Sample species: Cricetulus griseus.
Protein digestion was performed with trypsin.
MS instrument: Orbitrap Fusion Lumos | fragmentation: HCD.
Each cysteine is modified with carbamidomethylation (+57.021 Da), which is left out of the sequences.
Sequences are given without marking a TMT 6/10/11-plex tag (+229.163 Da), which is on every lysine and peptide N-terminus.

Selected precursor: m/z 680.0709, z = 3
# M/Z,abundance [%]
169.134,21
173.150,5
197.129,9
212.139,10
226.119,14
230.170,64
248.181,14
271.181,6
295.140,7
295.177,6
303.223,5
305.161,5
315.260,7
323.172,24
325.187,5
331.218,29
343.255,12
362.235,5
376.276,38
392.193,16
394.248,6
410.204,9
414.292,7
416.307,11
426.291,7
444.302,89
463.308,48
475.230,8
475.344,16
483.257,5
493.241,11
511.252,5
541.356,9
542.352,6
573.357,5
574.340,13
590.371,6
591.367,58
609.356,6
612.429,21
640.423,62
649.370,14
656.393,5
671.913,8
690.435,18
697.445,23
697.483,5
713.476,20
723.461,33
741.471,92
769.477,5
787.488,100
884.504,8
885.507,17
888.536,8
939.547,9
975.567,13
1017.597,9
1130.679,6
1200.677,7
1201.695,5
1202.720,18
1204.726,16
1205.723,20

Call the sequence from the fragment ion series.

The neutral mass of the precursor (m/z 680.0709, 3+) is 2037.191 Da.

y fragments, read from the C-terminus, starting with one water and one proton (19.018):
y1 376.276: +357.258 = K(+229.16)
y2 463.308: +87.032 = S
y3 591.367: +128.059 = Q
y4 690.435: +99.068 = V
y5 787.488: +97.053 = P
y6 888.536: +101.048 = T
y7 975.567: +87.031 = S
y9 1200.677: +225.110 = a gap that may be P + Q (this step gives no order)
Interval from the last y ion to the full peptide (MH+): 837.52 = residues not identified by this step

From a start of one proton (1.007), the b ions read from the N-terminal end:
b1 331.218: +330.211 = T with the terminal +229.16
b2 444.302: +113.084 = L/I
b3 541.356: +97.054 = P
b4 640.423: +99.067 = V
b5 741.471: +101.048 = T

Between the cleavages of b 741.471 and y 1200.677, by the precursor mass: 97.06 = P

Reading, N- to C-terminus: TLPVTP[225.110 Da]STPVQSK (unresolved stretches are given as masses). I and L are not distinguished.

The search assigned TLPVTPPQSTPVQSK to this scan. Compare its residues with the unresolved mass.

PQ accounts for the 225.110 gap (calc. 225.111).
Calculated mass 2037.188 Da; observed 2037.191 Da.

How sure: 99%
Explained peaks: PV-CO internal 169.134, PV internal 197.129, PQ internal 226.119, cleaved tag 230.170, a1 303.223, PPQ internal 323.172, PVQ internal 325.187, b1 331.218, y1 376.276, y5++ 394.248, PPQS internal 410.204, a2 416.307, b2-H2O 426.291, b2 444.302, y2 463.308, PPQST internal 511.252, b3 541.356, y3-H2O 573.357, y3-NH3 574.340, y3 591.367, a4 612.429, b4 640.423, y10++ 649.370, y4 690.435, a5 713.476, b5-H2O 723.461, b5 741.471, y5-H2O 769.477, y5 787.488, y6 888.536, y7 975.567, y9 1200.677
Apparently also in the isolation window: LAQNIDVK, charge 2, m/z 679.92; its peaks: b2 414.292, y2 475.344, b3 542.352, y3 590.371, b4 656.393, b6 884.504